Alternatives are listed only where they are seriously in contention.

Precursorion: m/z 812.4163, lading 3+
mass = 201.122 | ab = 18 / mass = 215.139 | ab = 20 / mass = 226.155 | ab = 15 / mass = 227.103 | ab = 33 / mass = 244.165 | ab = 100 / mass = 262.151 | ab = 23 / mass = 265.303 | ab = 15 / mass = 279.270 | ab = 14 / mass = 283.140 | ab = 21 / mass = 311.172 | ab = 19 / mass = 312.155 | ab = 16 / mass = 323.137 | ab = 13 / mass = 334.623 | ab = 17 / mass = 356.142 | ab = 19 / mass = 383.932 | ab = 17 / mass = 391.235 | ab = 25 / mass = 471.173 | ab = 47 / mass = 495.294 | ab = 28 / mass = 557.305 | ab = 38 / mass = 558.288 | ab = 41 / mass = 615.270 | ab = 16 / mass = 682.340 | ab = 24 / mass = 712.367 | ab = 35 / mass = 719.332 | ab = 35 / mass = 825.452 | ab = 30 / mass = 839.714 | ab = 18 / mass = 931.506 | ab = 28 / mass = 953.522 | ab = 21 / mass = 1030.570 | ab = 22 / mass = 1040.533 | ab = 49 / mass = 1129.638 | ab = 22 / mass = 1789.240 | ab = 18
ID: LEKELQAPEEDLSQISFSFPK
ID confidence: high, 90%
Other candidates: none
Molecular formula: C110H171N25O37
Share of listed intensity explained: 38%
Cleavages seen: 5 of 20
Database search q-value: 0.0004
Protein: ABC transporter, ATP-binding protein (CT0375, Q8KFF2)
Position in protein: 307-327
Taxon: Chlorobaculum tepidum
Neutral mass: 2434.227 Da
Order taken from the database: L1-L12, S13-Q14, S16-S18, P20-K21
Annotated peaks:
215.139 → a2
226.155 → y2-18
244.165 → y2
391.235 → y3
471.173 → internal PEED
712.367 → y6
825.452 → y7
1040.533 → y9

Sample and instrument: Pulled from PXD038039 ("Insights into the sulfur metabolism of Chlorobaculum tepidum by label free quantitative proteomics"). Organism of origin: Chlorobaculum tepidum TLS. Sample details: material: extracellular sulfur globules; time: 40 hours post incubation. Proteins were cut into peptides with trypsin. Ion dissociation was performed by HCD.